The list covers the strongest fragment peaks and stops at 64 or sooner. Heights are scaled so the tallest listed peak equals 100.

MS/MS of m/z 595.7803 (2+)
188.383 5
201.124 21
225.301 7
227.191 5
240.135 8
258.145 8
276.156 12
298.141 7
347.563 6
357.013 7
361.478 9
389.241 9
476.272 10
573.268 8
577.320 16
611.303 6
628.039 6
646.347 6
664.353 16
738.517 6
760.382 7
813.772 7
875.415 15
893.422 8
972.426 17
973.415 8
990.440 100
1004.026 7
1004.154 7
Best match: none found
Observed mass: 1189.546 Da

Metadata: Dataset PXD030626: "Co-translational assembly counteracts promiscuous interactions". Sample organism: Saccharomyces cerevisiae. Sample conditions: material: affinity pull-down eluate. The enzyme used for digestion was trypsin. Note that the instrument was Orbitrap Fusion Lumos. The software merged each recognised isotope cluster into one peak at charge 1.